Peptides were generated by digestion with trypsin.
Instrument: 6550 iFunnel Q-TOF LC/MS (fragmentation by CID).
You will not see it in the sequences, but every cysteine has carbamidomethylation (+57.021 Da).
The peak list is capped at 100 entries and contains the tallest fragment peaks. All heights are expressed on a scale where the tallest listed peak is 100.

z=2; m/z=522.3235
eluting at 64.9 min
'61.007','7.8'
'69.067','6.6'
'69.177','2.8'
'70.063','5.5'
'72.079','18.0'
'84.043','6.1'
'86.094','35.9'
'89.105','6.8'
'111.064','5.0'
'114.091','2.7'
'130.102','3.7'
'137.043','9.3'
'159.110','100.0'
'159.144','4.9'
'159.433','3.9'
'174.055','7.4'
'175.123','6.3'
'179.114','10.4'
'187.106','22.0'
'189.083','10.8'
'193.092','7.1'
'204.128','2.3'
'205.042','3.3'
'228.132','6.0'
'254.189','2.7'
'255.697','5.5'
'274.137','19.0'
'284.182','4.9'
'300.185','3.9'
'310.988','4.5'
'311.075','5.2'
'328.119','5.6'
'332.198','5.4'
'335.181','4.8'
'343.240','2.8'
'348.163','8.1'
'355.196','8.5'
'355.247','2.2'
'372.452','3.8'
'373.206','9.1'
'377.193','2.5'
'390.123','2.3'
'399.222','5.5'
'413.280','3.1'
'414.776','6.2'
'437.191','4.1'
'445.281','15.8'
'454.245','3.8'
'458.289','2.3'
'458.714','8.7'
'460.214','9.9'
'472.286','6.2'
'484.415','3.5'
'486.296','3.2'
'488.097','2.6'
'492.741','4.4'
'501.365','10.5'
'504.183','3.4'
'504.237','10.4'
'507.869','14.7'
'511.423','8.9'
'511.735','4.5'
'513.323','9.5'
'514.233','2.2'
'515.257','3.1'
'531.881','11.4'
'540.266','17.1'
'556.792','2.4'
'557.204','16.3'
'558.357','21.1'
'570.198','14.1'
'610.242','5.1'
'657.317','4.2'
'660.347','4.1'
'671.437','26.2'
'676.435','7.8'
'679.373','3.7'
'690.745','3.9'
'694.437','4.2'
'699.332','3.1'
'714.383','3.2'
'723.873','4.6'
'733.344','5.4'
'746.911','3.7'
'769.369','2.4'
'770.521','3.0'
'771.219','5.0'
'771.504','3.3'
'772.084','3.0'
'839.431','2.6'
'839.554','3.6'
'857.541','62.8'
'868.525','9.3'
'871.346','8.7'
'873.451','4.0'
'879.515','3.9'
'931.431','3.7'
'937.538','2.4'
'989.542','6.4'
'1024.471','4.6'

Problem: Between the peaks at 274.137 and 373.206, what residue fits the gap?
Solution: Gap of 99.069 observed, consistent with residue mass 99.068 for valine (V).

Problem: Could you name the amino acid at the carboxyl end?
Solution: That is lysine (K).

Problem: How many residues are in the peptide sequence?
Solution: 11 residues in total.

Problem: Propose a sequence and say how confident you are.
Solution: SVSVILLAGGK
Assignment confidence: good
Other contenders: none

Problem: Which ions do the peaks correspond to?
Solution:
ion	m/z
immonium V	72.079
immonium L/I	86.094
a2+	159.110
b2+	187.106
b3+	274.137
y4+	332.198
b4-H2O+	355.196
b4+	373.206
y5+	445.281
b5+	486.296
p-H2O++	513.323
y6+	558.357
y7+	671.437
b7-H2O+	694.437
y8+	770.521
y9+	857.541
b10-H2O+	879.515

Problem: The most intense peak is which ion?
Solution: The identity of the m/z 159.110 peak is a2+: the first 2 residues (SV), charge 1+, minus CO.